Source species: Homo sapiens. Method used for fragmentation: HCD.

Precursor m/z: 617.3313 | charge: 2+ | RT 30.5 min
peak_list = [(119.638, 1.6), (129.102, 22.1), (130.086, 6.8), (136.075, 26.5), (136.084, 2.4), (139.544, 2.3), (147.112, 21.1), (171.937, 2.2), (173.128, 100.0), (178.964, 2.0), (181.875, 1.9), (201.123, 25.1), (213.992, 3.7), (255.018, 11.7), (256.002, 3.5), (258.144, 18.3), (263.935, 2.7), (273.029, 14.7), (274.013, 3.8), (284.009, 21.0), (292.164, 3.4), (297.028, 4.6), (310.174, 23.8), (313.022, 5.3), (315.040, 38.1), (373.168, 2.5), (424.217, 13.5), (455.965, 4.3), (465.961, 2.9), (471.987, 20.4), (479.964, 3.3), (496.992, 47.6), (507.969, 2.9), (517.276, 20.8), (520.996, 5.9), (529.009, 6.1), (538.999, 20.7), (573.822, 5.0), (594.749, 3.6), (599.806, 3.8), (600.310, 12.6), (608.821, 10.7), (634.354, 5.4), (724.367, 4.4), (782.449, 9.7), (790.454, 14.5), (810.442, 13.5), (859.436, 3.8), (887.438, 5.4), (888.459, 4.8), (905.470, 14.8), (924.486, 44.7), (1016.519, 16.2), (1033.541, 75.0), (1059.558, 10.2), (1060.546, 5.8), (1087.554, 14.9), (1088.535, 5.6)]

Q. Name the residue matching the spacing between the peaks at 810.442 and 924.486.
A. It works out to 114.044, which fits asparagine (N) (residue mass 114.043).

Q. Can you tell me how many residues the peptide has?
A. It has 10 residues.

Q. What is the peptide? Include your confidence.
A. LSENRLPNYK
Probability: 90%
Alternative assignments: LSENRPLNYK (5%)
These differ by one swap of neighbours.

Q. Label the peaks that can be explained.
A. y1 147.112, y2 310.174, y3 424.217, y5 634.354, y6 790.454, y8 1033.541, y8(2+) 517.276, b2 201.123, b5 600.310, b7 810.442, b8 924.486, b9 1087.554, y1-H2O 129.102, y1-NH3 130.086, y2-H2O 292.164, y8-NH3 1016.519, a2 173.128, a7 782.449, a9 1059.558, parent-NH3(2+) 608.821, imm Y 136.075